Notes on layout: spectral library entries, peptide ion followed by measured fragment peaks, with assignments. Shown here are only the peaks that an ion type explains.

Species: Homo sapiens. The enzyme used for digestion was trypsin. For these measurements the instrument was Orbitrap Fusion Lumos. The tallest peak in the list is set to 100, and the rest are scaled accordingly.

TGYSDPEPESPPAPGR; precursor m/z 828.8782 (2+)
136.075 55 immonium Y
159.075 3 b2
175.118 6 y1
193.097 3 int. GY-28
199.107 9 int. PE-28
221.092 3 int. GY
227.102 18 int. PE
251.102 4 int. YS
266.150 2 int. PPA
308.122 2 int. GYS
312.167 3 y3-17
314.135 7 int. PES
322.140 11 b3
329.193 25 y3
342.129 4 int. DPE
348.120 5 int. YSD-18
366.130 6 int. YSD
391.161 5 b4-18
400.231 3 y4
409.170 3 b4
423.152 2 int. GYSD
453.197 3 int. PEPE
454.234 11 y9(2+)
497.283 9 y5
506.189 11 b5-18
524.200 13 b5
540.227 2 int. PEPES
558.279 2 y11-18(2+)
567.286 4 y11(2+)
577.310 3 y6-17
579.279 2 int. PESPPA
594.337 45 y6
681.369 23 y7
732.287 4 b7-18
750.299 10 b7
810.414 4 y8
889.465 2 y9-18
890.438 4 y9-17
907.466 87 y9
1018.495 2 y10-18
1036.504 8 y10
1116.537 2 y11-17
1133.561 100 y11
1248.589 8 y12
1335.619 10 y13
Assignment confidence: 0.99

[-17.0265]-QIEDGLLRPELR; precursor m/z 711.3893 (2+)
158.092 3 y1-17
175.118 27 y1
197.128 9 a2
225.123 4 b2
227.102 2 int. PE
245.077 2 int. ED
271.177 3 y2-17
284.087 2 int. EDG-18
288.203 54 y2
302.098 8 int. EDG
354.164 4 b3
440.298 2 int. GLLR
469.192 2 b4
477.298 100 y8(2+)
497.272 4 y4-17
498.220 6 a5
508.204 2 b5-18
514.299 28 y4
526.214 16 b5
526.297 2 y9-17(2+)
534.812 9 y9(2+)
639.301 4 b6
653.373 11 y5-17
702.386 5 parent-18(2+)
766.457 15 y6-17
879.542 2 y7-17
908.483 12 b8
936.555 6 y8-17
1005.536 3 b9
1051.590 5 y9-17
1106.584 7 a10
1134.578 45 b10
1219.663 3 a11
1247.669 10 b11
Assignment confidence: 0.99

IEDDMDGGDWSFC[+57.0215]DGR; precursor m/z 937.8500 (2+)
175.118 19 y1
215.139 59 a2
232.140 57 y2
243.133 68 b2
342.093 13 int. EDD-18
347.167 15 y3
358.161 12 b3
360.104 21 int. EDD
362.101 8 int. DDM
473.189 17 b4
477.130 8 int. DDMD
507.197 29 y4
654.267 28 y5
741.298 49 y6
927.378 76 y7
1042.404 18 y8
1099.428 25 y9
1156.446 100 y10
1271.473 85 y11
1402.512 29 y12
1517.541 20 y13
1632.578 28 y14
Assignment confidence: 0.99

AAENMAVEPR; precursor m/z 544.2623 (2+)
115.086 51 a2
143.081 50 b2
175.118 36 y1
272.171 100 y2
401.212 37 y3
500.284 48 y4
571.318 89 y5
702.355 43 y6
816.403 49 y7
945.448 23 y8
Assignment confidence: 0.99